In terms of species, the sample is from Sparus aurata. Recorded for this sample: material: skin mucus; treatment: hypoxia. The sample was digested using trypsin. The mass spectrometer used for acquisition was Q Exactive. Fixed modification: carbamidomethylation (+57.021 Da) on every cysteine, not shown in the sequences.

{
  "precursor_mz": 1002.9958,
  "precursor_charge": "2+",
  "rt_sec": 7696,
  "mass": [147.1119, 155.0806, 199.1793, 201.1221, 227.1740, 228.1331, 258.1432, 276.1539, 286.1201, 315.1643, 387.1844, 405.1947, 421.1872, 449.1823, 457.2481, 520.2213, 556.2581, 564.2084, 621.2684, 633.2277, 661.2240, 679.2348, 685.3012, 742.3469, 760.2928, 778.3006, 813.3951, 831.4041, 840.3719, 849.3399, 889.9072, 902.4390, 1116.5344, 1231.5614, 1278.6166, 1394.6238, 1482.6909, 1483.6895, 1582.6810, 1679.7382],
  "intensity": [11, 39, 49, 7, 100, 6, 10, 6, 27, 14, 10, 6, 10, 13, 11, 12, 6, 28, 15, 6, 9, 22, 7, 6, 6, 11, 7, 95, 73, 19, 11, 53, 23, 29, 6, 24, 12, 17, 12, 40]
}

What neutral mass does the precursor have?
With 1.00728 as the proton mass, (m/z − 1.00728) × 2 = 2003.977 Da.

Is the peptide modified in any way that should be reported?
Negative.

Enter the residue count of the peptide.
The peptide has 18 residues.

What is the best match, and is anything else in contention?
ILVPGMYDDVAPLTDEEK
Probability: 0.99

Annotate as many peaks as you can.
147.11 (y(1)+), 155.08 (internal PG), 199.18 (a(2)+), 227.17 (b(2)+), 258.14 (y(2)-H2O+), 276.15 (y(2)+), 286.12 (internal PGM), 387.18 (y(3)-H2O+), 405.19 (y(3)+), 449.18 (internal PGMY), 520.22 (y(4)+), 556.26 (internal PLTDE), 564.21 (internal PGMYD), 621.27 (y(5)+), 679.23 (internal PGMYDD), 685.30 (internal PLTDEE), 813.40 (y(7)-H2O+), 831.40 (y(7)+), 840.37 (y(15)++), 889.91 (y(16)++), 902.44 (y(8)+), 1116.53 (y(10)+), 1231.56 (y(11)+), 1394.62 (y(12)+), 1582.68 (y(14)+), 1679.74 (y(15)+)

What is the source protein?
Cytosolic non-specific dipeptidase (CNDP2, A0A671W6L7), residues 257 to 274.

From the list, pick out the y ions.
y1, y2, y3, y4, y5, y7, y8, y10, y11, y12, y14, y15 and y16.